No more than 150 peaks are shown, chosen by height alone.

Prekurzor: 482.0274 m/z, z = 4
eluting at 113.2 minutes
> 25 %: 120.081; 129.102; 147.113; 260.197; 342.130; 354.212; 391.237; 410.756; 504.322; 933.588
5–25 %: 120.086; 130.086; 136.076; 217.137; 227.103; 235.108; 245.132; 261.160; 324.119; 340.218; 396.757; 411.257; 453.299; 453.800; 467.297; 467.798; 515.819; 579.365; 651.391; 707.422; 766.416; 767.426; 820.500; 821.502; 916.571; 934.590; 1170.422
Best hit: KSLLHQLLPEDFLMLK - firm
Intensity explained: 88%
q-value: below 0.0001
Order not shown by the fragments: K1-H5
Peak identities: 120.081 [imm(F)] | 342.130 [int. PED] | 410.756 [b7(2+)] | 391.237 [y3] | 354.212 [b6(2+)] | 147.113 [y1] | 129.102 [y1-H2O] | 933.588 [b8] | 260.197 [y2] | 504.322 [y4] | 467.297 [b8(2+)] | 820.500 [b7] | 227.103 [int. PE] | 130.086 [y1-NH3] | 411.257 [b7(2+) isotope] | 245.132 [int. LM] | 766.416 [y6] | 467.798 [b8(2+) isotope] | 934.590 [b8 isotope] | 651.391 [y5] | 324.119 [int. PED-H2O] | 707.422 [b6] | 217.137 [int. LM-CO] | 579.365 [b5] | 261.160 [int. FL] | 821.502 [b7 isotope] | 515.819 [b9(2+)] | 916.571 [b8-NH3] | 767.426 [y6 isotope]

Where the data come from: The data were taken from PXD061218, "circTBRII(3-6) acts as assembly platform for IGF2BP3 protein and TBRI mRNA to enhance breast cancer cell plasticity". The sample analysed here came from Homo sapiens. Conditions of this sample: strain: MDA-MB-231; material: cell lysate; extract: RNA pull-down with biotinylated antisense probe, on-bead tryptic digest. Peptides were produced with trypsin as the protease. How were the spectra acquired? On Orbitrap Exploris 480, using HCD.